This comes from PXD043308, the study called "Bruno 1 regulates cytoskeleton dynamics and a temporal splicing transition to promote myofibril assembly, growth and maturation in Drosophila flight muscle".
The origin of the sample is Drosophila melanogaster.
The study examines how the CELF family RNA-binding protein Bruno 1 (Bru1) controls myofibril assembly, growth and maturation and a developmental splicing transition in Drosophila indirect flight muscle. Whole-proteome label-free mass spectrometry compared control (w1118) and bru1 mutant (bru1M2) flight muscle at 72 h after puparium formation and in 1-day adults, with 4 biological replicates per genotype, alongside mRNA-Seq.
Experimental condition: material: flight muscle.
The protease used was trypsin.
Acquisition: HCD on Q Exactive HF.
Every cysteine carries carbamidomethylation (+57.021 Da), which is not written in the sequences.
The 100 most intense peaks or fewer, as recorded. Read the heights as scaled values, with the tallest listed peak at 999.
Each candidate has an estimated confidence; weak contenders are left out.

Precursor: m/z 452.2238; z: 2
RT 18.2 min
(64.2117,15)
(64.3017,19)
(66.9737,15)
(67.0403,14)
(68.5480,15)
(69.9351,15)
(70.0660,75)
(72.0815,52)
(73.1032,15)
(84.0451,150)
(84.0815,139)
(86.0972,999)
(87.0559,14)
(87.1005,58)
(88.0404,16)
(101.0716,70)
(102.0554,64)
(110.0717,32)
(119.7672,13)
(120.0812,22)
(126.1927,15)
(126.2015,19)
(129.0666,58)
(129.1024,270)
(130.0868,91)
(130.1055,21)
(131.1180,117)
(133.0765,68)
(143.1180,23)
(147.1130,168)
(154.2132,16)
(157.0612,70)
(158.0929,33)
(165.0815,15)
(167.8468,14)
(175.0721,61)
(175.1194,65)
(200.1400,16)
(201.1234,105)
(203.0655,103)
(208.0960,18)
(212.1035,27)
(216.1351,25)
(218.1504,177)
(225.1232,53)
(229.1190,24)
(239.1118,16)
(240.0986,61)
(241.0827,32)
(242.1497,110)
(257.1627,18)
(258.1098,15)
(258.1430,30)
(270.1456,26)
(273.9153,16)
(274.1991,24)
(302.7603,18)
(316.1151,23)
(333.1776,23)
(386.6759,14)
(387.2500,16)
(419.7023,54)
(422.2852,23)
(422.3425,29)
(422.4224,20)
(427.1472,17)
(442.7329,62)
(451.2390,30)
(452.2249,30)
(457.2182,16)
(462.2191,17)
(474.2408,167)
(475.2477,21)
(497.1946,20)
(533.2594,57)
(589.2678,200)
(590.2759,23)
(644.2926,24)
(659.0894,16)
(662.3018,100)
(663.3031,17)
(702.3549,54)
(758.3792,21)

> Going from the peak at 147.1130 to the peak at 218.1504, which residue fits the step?
With a residue mass of 71.0371, alanine (A) matches the gap of 71.0374.

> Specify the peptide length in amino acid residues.
8 residues.

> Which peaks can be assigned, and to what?
y1 +K: 147.1130
y2 +A: 218.1504
y3 +D: 333.1776
y4 +E: 462.2191
y5 +A: 533.2594
y6 +E: 662.3018
b2 +LQ: 242.1497
y1-H2O: 129.1024
y1-NH3: 130.0868
y2-H2O: 200.1400
y2-NH3: 201.1234
y6-H2O: 644.2926
y7-H2O++: 386.6759
b2-NH3: 225.1232
parent++: 452.2249
internal QE-H2O: 240.0986
internal QE: 258.1098
internal AED: 316.1151
Imm-E-H2O: 84.0451
Imm-K-NH3: 84.0815
Imm-L/I: 86.0972
Imm-D: 88.0404
Imm-Q: 101.0716
Imm-E: 102.0554
Imm-L/I M+1: 87.1005
y1-H2O M+1: 130.1055
y6 M+1: 663.3031

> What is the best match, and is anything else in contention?
LQEAEDAK (confidence 0.99)

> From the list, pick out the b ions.
b2.

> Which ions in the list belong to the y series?
y1, y2, y3, y4, y5 and y6.

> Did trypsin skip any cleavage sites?
No site was missed.